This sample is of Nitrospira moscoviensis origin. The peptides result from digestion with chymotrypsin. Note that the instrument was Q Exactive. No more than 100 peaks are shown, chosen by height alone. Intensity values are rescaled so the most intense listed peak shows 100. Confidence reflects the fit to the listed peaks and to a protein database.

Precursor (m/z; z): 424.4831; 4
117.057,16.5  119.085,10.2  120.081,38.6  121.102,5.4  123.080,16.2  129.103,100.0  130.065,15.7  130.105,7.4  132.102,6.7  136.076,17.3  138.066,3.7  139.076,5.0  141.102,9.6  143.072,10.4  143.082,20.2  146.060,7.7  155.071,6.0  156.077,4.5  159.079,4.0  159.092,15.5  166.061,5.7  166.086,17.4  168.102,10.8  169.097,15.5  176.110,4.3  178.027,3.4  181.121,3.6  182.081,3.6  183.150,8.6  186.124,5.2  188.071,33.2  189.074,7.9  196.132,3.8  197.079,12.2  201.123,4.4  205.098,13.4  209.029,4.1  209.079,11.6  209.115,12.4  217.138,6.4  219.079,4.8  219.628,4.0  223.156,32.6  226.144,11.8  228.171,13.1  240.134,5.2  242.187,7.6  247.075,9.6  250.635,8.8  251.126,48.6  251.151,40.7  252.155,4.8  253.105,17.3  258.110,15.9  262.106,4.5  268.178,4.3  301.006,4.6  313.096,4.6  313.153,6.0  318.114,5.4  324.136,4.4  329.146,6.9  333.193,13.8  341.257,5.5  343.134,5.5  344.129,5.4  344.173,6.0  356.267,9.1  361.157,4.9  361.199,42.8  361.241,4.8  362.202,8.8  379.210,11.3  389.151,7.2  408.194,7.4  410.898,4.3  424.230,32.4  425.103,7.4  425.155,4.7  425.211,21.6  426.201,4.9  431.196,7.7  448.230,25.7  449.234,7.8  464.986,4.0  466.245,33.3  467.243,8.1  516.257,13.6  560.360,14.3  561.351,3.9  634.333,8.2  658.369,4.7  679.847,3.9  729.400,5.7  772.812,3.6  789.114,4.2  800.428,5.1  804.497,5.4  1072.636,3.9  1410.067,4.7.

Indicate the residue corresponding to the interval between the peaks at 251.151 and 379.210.
The peaks are 128.059 apart, matching glutamine (Q) with residue mass 128.059.

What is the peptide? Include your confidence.
- HIQSPAAADMIKVKW | 0.99

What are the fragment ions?
159.092 imm. W
205.098 y1
223.156 a2
240.134 internal PAA
251.151 b2
252.155 b2+i
258.110 internal AAD
313.153 internal QSP
318.114 internal ADM
329.146 internal AAAD
333.193 y2
341.257 internal IKV
356.267 internal KVK
361.199 b3-H2O
362.202 b3-H2O+i
379.210 b3
389.151 internal AADM
426.201 internal PAAAD
431.196 internal ADMI
448.230 b4-H2O
449.234 b4-H2O+i
466.245 b4
560.360 y4
634.333 b6

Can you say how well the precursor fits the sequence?
The computed m/z is 424.4816; the error is therefore +3.5 ppm.